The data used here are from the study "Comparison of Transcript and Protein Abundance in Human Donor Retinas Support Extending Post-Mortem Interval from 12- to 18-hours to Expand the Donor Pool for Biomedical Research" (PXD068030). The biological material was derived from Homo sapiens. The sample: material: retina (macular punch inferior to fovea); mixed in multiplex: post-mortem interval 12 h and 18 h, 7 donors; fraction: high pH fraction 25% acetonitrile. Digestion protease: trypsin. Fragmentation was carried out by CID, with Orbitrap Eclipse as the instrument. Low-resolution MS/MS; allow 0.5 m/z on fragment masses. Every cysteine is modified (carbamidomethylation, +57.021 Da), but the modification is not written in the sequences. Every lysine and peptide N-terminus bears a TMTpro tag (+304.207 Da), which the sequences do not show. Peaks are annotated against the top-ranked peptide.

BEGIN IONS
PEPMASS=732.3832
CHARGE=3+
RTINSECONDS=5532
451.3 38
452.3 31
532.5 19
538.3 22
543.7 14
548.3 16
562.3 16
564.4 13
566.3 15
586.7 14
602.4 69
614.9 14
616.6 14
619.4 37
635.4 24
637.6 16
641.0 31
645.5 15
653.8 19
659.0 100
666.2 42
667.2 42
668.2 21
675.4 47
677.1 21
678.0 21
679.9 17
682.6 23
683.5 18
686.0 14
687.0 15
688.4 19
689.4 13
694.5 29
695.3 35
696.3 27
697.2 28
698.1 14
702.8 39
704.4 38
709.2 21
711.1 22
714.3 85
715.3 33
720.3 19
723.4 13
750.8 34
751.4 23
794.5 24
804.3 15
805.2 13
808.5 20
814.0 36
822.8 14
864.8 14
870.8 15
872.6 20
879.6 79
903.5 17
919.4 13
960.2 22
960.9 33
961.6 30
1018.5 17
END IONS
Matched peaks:
- 695.3: y_7
- 808.5: y_8 +I
- 1018.5: y_10 +PI
- 804.3: b_4
- 903.5: b_5 +V
- 694.5: b_9++
- 750.8: b_10++ +I
- 794.5: b_11++ +S
- 822.8: b_12++ +G
- 879.6: b_13++ +L
- 960.9: b_14++ +Y
- 814.0: b_12-H2O++
Best match: ELEQVCNPIISGLYQGA (prob. 90%)
Formula: C90[13C]7H156N22[15N]2O31S | Calculated mass: 2194.1265 Da | Cleavages seen: 9 of 16 | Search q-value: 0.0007 | Source protein: Heat shock 70 kDa protein 1A (HSPA1A, P0DMV8) | Organism: Homo sapiens | Peptide ends: one end was not made by the enzyme | Stretches of unproven order: E1-Q4, C6-N7, P8-I9, Q15-A17